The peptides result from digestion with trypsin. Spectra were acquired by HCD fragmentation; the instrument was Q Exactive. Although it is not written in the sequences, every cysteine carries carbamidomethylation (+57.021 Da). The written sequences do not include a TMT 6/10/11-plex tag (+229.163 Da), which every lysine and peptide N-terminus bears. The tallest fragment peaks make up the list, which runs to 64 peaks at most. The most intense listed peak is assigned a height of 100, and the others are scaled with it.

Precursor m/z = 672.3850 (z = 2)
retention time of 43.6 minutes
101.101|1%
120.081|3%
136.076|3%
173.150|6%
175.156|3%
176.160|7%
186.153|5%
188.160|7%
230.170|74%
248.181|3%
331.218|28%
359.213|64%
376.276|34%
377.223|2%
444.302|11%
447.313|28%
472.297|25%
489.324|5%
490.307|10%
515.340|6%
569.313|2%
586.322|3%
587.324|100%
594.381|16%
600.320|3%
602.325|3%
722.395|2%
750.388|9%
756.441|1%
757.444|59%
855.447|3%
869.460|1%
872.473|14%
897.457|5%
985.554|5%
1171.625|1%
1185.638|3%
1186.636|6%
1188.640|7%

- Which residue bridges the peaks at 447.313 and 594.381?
  A residue mass of 147.068, that of phenylalanine (F), matches the observed gap of 147.068.

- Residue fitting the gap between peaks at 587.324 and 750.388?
  The step is 163.064; tyrosine (Y) has residue mass 163.063 and matches it.

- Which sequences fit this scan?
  {"ELN(+0.98)YFAK": 0.99}

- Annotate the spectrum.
  587.324 [b3], 230.170 [intact tag], 359.213 [b1], 757.444 [y4], 376.276 [y1], 447.313 [y2], 331.218 [a1], 472.297 [b2], 594.381 [y3], 872.473 [y5], 444.302 [a2], 750.388 [b4], 985.554 [y6], 897.457 [b5], 855.447 [y5-NH3], 120.081 [immonium F], 136.076 [immonium Y], 722.395 [a4], 569.313 [b3-H2O], 869.460 [a5]

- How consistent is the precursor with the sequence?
  The m/z should be 672.3842 in theory, so the error is +1.2 ppm.